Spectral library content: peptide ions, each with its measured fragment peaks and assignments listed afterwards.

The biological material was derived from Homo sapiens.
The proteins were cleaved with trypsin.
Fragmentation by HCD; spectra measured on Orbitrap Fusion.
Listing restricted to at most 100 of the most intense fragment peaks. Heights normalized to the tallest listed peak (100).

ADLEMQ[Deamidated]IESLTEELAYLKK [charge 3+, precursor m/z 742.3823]
```text
159.076:24 a2
159.090:14
159.113:14
169.097:14
175.119:40
183.113:14
183.150:24
185.165:14
187.071:43 b2
187.107:14
187.144:17
197.128:37
199.181:21
201.122:48
211.144:24
213.087:16
213.159:14
215.139:70
217.081:16
225.122:15
227.103:25
228.134:24
229.118:31
233.095:16
242.150:20
243.134:82
244.166:17
251.068:47
254.150:22
258.109:18
260.105:29
261.090:42
262.154:24
272.168:15
275.207:23 y2
282.144:14 b3-H2O
300.156:57 b3
312.156:18
326.171:17
340.149:15 internal DLE-H2O
347.172:38
358.162:15 internal DLE
376.261:29
383.190:16
388.097:18
388.290:20 y3
390.133:18 internal EMQ[Deamidated]
429.196:19 b4
432.260:19
460.253:15
501.185:24
551.261:18
551.353:29 y4
566.370:30
568.807:22
571.214:18
572.215:32
622.392:29 y5
647.866:14 y11++
677.386:22
689.299:14
699.415:21
712.389:19 y12++
712.884:21
724.353:28
733.373:14
733.863:18
735.474:17 y6
768.927:28 y13++
773.420:33
779.365:30
823.952:17
824.442:26 y14-H2O++
825.432:18
833.440:24 y14++
838.486:39
847.392:16
855.408:15
864.513:28 y7
878.434:68
880.924:15
898.484:17
898.972:38 y15++
907.441:14
963.493:19 y16++
963.994:28 y16++ M+1
969.451:37
983.549:41
991.516:24
993.561:43 y8
1020.532:14
1024.554:54
1082.532:29
1094.612:100 y9
1120.553:14
1195.640:15
1207.697:43 y10
1294.719:82 y11
1423.768:76 y12
1536.855:36 y13
```
Probability: 90%
Could also be: ADLEMQIESLTEELAYLKK picked at isotope +1 (5%)